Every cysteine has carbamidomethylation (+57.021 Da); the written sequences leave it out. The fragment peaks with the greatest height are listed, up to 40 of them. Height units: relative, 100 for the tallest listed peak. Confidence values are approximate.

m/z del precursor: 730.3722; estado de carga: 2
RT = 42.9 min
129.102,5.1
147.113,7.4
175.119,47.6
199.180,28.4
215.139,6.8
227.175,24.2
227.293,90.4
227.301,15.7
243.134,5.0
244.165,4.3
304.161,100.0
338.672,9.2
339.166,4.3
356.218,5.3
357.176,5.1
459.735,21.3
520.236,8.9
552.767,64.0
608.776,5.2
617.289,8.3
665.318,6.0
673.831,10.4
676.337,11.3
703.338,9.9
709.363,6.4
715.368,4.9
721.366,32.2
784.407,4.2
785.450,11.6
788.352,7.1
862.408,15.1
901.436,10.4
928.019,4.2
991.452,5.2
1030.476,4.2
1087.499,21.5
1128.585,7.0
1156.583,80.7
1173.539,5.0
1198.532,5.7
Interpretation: ILEGELERSEER
Confidence in the match: 99%
Other contenders: -
Modifications: none; Chemical formula: C60H102N18O24; Monoisotopic mass: 1458.7314 Da; Precursor mass error: -1.1 ppm; Share of listed intensity explained: 71%; Bond coverage: 8 of 11; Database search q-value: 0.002; Taxon: Homo sapiens; Termini: one end was not made by the enzyme; Order taken from the database: G4-E5, L6-E7, S9-E10
Peak labels: 175.119 (y1), 199.180 (a2), 215.139 (internal LE-CO), 227.175 (b2), 243.134 (internal LE), 304.161 (y2), 356.218 (b3), 459.735 (y7^2+), 520.236 (y4), 552.767 (y9^2+), 608.776 (y10-NH3^2+), 617.289 (y10^2+), 665.318 (y11-NH3^2+), 673.831 (y11^2+), 676.337 (y5), 721.366 (precursor-H2O^2+), 784.407 (b7), 788.352 (y6-NH3), 901.436 (y7-NH3), 1030.476 (y8-NH3), 1087.499 (y9-NH3), 1128.585 (a10), 1156.583 (b10)

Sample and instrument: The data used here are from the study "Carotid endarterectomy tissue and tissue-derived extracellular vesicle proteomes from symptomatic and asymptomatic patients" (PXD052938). The sample originates from Homo sapiens. Proteins were digested with trypsin. MS2 spectra: HCD, acquired on Orbitrap Exploris 480.